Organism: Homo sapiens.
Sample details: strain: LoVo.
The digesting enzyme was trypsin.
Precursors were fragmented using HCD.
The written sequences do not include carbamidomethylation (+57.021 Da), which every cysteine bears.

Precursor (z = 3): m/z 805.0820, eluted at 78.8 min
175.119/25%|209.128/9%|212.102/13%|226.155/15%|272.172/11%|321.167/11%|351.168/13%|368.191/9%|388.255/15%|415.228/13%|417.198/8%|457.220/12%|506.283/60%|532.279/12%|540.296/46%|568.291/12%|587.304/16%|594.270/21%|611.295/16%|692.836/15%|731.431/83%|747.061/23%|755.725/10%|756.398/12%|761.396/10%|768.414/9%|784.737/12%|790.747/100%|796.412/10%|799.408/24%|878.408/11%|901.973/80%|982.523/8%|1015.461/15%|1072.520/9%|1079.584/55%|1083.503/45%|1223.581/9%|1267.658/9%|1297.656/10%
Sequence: (carb)-MPGGPKPGGGPGLSTPGGHPKPPHR (90%)
Mods: carbamylation on the N-terminus; Calculated monoisotopic mass: 2412.2233 Da; Matched intensity: 53%; Backbone bonds with an ion: 8 of 24; Source protein: Splicing factor, proline- and glutamine-rich (SFPQ, P23246); Residues: 212-236; Observed mass: 2412.224 Da; Residues the ladder does not order: P2-K6, P7-L13, S14-T15, G17-H19, P20-K21, P22-H24
Identified fragments: 731.431 is y6; 901.973 is y19^2; 506.283 is y4; 1079.584 is y10; 540.296 is y10^2; 175.119 is y1; 799.408 is prec-NH3^3; 747.061 is y24^3; 594.270 is b6-NH3; 611.295 is b6; 226.155 is int PK; 212.102 is int PGG; 1267.658 is y12; 982.523 is y9